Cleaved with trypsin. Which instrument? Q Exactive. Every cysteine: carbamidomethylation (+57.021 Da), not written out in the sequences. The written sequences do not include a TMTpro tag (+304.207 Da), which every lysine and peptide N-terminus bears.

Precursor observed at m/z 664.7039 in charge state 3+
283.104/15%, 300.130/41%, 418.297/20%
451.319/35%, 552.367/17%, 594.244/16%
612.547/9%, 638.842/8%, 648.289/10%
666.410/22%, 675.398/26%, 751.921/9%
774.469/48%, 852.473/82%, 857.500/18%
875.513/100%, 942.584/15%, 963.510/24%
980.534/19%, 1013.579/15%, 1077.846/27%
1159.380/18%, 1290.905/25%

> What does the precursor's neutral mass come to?
Taking the proton mass 1.00728 off the m/z and then multiplying by 3 gives 1991.090 Da.

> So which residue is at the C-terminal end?
Lysine, written K.

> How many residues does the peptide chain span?
Number of residues: 12.

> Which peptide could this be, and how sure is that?
LQEVTHQGENTK
Assignment confidence: 99%
Close rivals: none close

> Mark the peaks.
[(451.319, "y1 +K"), (552.367, "y2 +T"), (666.410, "y3 +N"), (852.473, "y5 +GE"), (980.534, "y6 +Q"), (418.297, "b1 +L"), (675.398, "b3 +QE"), (774.469, "b4 +V"), (875.513, "b5 +T"), (963.510, "y6-NH3"), (857.500, "b5-H2O")]

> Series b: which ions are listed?
b1, b3, b4 and b5.

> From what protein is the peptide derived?
Vacuolar protein sorting-associated protein 8 homolog (VPS8, Q8N3P4), residues 1097 to 1108.